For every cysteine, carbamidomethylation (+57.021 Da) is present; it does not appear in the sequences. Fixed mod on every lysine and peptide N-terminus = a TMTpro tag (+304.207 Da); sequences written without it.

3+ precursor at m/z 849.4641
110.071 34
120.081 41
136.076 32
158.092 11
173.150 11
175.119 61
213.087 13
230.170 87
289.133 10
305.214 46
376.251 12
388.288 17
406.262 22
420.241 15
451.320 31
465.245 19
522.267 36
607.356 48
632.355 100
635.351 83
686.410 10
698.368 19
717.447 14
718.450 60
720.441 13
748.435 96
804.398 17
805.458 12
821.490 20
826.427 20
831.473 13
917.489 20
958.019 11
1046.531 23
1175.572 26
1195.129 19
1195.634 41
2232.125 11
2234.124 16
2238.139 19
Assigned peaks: y1 175.12, y6 632.36, y8 804.40, y9 917.49, y10 1046.53, y11 1175.57, b1 406.26, b3 698.37, b4 826.43, b6++ 686.41, b11++ 958.02, y1-NH3 158.09, y2-NH3 289.13, immonium Y 136.08, intact tag 305.21
Interpretation: TYEQLKEELGDAAAIMR
Reliability: 99%
PTMs: only the fixed ones; Molecular formula: C99[13C]14H186N24[15N]4O35S; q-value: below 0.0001; Protein match: Advillin (AVIL, O75366); Location: 721-737; Organism: Homo sapiens; Order not fixed by the main ion series: Y2-E3, L5-K6, G10-D11, A12-M16

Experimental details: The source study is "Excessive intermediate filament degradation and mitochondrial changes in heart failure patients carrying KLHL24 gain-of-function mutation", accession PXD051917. The sample originates from Homo sapiens. The protease here was trypsin. Instrument and fragmentation method: Orbitrap Exploris 480, HCD.